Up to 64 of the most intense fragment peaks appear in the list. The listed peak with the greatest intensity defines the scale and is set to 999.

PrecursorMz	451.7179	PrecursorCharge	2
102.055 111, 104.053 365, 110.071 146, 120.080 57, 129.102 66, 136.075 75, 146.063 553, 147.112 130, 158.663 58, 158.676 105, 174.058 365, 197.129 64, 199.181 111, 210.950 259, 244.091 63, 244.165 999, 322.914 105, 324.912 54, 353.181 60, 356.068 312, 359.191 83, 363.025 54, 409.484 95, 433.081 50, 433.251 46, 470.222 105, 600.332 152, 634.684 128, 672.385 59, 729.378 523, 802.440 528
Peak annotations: 147.112 [y1 +K] | 244.165 [y2 +P] | 359.191 [y3 +D] | 600.332 [y5 +LQ] | 729.378 [y6 +E] | 174.058 [b1 +[+42.0106]-M] | 129.102 [y1-H2O] | 470.222 [y4-NH3] | 146.063 [a1] | 244.091 [int QD] | 102.055 [immonium E] | 104.053 [immonium M]
Matches: {"[+42.0106]-MELQDPK": 0.99}
Error: -0.3 ppm | Matched intensity: 60% | Measured neutral mass: 901.421 Da

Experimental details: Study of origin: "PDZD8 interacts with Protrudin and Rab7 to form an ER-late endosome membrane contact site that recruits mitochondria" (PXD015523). The biological material was derived from Homo sapiens. The peptides result from digestion with trypsin. Mass spectrometer used: Q Exactive Plus. These are deconvoluted peaks, so an ion of higher charge, the precursor included, can appear at its 1+ m/z.